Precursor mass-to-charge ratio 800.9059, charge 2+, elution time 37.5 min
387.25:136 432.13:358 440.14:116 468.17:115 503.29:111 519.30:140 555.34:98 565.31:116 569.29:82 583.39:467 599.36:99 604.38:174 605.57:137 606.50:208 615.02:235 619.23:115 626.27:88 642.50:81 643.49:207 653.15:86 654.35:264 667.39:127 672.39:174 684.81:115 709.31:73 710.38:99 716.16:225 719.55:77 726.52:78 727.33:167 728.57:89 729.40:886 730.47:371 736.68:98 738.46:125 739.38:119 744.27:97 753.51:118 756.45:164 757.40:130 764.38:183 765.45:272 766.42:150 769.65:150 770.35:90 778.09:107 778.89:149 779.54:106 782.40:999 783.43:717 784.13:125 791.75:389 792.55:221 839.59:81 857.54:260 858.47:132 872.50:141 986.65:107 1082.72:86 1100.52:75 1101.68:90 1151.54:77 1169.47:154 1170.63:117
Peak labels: y4 432.13, y5 +S 519.30, y7 +PI 729.40, y8 +K 857.54, y9 +E 986.65, y10 +N 1100.52, y12^2 +DQ 672.39, b7 744.27, b8 +K 872.50, b11 +PIS 1169.47, b7-17 727.33, b11-18 1151.54, y11^2 or b6 615.02, precursor-18^2 791.75, y7+i 730.47, y8+i 858.47, b11+i 1170.63
Proposed peptide: GLSDQNEKPISPGMK
How sure: 99%
Mods: none
Matched intensity: 33%
Bonds covered: 7 of 14
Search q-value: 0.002
Protein match: Threonylcarbamoyl-AMP synthase (ywlC, P39153)
Protein positions: 222-236
Residues the ladder does not order: G1-S3, D4-Q5, P9-I10, P12-K15

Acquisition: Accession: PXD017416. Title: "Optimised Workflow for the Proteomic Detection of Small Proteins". Species: Bacillus subtilis subsp. subtilis str. 168. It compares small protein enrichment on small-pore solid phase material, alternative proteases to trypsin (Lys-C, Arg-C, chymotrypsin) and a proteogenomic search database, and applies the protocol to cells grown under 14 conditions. The sample: strain: 168 trp+; material: cells; extract: trypsin digest; method: LTQ Orbitrap Elite, CID. The digesting enzyme was trypsin. Fragmentation by CID. Fragments were measured at unit resolution, so match them within 0.5 m/z.